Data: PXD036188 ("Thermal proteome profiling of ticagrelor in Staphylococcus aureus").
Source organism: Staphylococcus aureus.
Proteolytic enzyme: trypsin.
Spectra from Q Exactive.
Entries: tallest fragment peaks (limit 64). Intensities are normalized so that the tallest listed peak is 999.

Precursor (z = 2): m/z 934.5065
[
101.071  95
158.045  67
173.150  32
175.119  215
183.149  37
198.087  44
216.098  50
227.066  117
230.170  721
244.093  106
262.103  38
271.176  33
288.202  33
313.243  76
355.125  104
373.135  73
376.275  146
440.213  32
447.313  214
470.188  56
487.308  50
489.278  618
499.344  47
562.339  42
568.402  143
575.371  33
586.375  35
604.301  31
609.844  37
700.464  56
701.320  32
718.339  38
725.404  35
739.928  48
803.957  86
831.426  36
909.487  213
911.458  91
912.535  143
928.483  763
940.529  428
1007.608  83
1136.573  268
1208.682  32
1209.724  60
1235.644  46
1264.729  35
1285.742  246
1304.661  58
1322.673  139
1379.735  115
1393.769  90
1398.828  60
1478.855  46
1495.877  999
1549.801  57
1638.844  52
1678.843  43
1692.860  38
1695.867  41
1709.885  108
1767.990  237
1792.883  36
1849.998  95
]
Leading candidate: (+229.16)-GSQPLK(+100.02)PLNDSNLR
Conf.: 85%
Formula: C77[13C]4H135N22[15N]O27
Precursor mass error: -1.0 ppm
Matched intensity: 41%
Cleavages seen: 6 of 13
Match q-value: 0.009
Observed mass: 1866.998 Da
Stretches of unproven order: G1-K6, L8-N9, S11-N12
Assigned peaks:
ion	m/z
imm Q	101.071
y1	175.119
intact tag	230.170
y2-NH3	271.176
y2	288.202
internal-PLND	440.213
y4	489.278
y5	604.301
y6-NH3	701.320
y7	831.426
y8-NH3	911.458
a6	912.535
y8	928.483
b6	940.529
b10	1379.735